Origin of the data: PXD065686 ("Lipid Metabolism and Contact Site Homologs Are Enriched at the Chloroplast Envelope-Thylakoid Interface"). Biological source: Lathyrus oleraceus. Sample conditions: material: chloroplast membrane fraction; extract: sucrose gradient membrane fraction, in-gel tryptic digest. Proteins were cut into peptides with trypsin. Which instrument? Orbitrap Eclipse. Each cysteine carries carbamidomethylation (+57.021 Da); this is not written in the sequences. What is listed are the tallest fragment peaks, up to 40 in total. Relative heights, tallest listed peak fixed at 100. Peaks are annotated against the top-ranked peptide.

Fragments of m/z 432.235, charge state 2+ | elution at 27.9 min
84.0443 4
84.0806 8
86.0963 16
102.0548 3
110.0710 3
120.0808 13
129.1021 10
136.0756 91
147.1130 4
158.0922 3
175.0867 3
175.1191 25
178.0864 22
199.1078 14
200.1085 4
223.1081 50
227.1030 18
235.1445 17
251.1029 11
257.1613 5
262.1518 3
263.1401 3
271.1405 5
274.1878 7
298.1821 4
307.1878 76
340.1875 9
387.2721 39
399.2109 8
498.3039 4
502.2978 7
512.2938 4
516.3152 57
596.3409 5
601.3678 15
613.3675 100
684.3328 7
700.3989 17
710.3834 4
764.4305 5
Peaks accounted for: 84.0443 -> imm E-H2O | 86.0963 -> imm L/I | 102.0548 -> imm E | 136.0756 -> imm Y | 158.0922 -> y1-NH3 | 175.1191 -> y1 | 199.1078 -> internal PE-CO | 223.1081 -> a2 | 227.1030 -> internal PE | 251.1029 -> b2 | 257.1613 -> y2-NH3 | 274.1878 -> y2 | 298.1821 -> y5-H2O^2 | 307.1878 -> y5^2 | 340.1875 -> internal PEI | 387.2721 -> y3 | 498.3039 -> y4-H2O | 516.3152 -> y4 | 596.3409 -> y5-NH3 | 613.3675 -> y5 | 700.3989 -> y6
Sequences that fit:
  YSPEIVR - very strong
Modifications: none; Formula: C39H62N10O12; Monoisotopic mass: 862.4549 Da; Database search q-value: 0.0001; Protein match: Protein ACTIVITY OF BC1 COMPLEX KINASE 1 (KIW84_060889, A0A9D4W2N7); Protein positions: 79-85; Species: Pisum sativum; Observed mass: 862.455 Da